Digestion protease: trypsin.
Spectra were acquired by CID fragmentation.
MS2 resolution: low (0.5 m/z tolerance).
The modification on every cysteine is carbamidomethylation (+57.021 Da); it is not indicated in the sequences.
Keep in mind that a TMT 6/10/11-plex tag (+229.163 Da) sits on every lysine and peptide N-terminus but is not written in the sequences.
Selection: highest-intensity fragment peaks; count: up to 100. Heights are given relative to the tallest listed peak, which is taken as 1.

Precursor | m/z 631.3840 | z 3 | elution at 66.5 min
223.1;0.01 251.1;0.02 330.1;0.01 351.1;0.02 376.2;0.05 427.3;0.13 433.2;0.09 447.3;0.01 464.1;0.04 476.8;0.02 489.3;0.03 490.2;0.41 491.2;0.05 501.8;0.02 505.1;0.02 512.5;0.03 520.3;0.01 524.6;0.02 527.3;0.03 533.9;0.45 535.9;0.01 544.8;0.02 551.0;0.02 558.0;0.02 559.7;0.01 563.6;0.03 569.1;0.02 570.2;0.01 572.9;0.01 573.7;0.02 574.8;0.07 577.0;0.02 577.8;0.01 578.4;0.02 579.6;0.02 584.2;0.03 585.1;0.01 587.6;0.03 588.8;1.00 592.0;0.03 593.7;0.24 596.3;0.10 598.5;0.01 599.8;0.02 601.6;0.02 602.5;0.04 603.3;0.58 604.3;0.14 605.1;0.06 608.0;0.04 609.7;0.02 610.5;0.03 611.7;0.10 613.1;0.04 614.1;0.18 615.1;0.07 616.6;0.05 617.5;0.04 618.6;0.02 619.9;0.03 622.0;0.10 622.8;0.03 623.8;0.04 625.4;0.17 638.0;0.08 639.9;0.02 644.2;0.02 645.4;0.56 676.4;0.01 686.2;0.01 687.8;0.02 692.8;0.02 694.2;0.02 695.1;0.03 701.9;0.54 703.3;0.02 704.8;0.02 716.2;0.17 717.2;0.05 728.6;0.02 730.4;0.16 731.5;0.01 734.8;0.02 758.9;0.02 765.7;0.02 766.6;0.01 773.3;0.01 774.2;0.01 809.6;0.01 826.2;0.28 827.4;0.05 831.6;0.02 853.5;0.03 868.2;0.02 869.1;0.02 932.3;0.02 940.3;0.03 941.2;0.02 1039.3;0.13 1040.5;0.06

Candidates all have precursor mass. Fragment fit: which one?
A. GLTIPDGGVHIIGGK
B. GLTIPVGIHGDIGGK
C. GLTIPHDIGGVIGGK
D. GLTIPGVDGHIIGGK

Result: A, GLTIPDGGVHIIGGK. The number of matched b and y ions is 21 for A, 13 for B, 12 for C and 16 for D.

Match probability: 99%
Fragment annotation:
  376.2 y1
  490.2 y3
  603.3 y4
  716.2 y5
  853.5 y6
  427.3 y6²⁺
  533.9 y9²⁺
  639.9 y11²⁺
  614.1 b4
  826.2 b6
  940.3 b8
  1039.3 b9
  588.8 b10²⁺
  645.4 b11²⁺
  701.9 b12²⁺
  730.4 b13²⁺
  596.3 b4-H2O
  433.2 y2 or b7-H2O²⁺
  625.4 p-H2O³⁺
  491.2 y3 M+1
  604.3 y4 M+1
  615.1 b4 M+1
  717.2 y5 M+1
  827.4 b6 M+1
  941.2 b8 M+1
  1040.5 b9 M+1